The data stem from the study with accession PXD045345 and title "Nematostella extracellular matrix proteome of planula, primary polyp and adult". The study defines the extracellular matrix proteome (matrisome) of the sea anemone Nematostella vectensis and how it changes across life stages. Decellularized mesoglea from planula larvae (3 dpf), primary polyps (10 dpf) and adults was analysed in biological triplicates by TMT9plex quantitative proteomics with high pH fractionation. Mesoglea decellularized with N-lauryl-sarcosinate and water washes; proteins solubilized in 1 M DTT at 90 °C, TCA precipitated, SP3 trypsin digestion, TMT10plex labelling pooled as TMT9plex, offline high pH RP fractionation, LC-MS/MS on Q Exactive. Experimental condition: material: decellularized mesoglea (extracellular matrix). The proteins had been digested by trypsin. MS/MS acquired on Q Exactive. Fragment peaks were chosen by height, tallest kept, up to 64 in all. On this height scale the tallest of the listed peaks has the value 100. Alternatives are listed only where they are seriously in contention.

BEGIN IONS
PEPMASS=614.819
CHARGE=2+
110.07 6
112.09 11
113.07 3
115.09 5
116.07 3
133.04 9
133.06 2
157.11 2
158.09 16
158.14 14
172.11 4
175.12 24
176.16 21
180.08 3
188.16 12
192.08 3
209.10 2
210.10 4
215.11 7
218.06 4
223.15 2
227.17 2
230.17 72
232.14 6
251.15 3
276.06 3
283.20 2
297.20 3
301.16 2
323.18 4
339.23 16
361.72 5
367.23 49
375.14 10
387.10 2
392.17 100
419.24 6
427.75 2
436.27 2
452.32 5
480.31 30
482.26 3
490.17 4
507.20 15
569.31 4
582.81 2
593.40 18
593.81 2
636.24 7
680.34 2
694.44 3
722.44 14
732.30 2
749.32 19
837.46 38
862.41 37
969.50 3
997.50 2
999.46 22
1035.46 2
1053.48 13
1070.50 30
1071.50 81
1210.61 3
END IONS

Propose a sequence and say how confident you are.
(tmt)-HLLEDC(cam)GR
Confidence in the match: 0.99
Alternatives: none in contention

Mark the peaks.
175.12 -> y(1) | 232.14 -> y(2) | 392.17 -> y(3) | 507.20 -> y(4) | 636.24 -> y(5) | 749.32 -> y(6) | 862.41 -> y(7) | 367.23 -> b(1) | 480.31 -> b(2) | 593.40 -> b(3) | 722.44 -> b(4) | 361.72 -> b(4)++ | 837.46 -> b(5) | 419.24 -> b(5)++ | 997.50 -> b(6) | 157.11 -> y(1)-H2O | 158.09 -> y(1)-NH3 | 215.11 -> y(2)-NH3 | 375.14 -> y(3)-NH3 | 490.17 -> y(4)-NH3 | 732.30 -> y(6)-NH3 | 339.23 -> a(1) | 452.32 -> a(2) | 694.44 -> a(4) | 969.50 -> a(6) | 218.06 -> int. C(cam)G | 227.17 -> int. LL | 276.06 -> int. DC(cam) | 110.07 -> immonium H | 112.09 -> immonium R-NH3 | 133.04 -> immonium C(cam) | 230.17 -> cleaved tag

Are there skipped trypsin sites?
None present.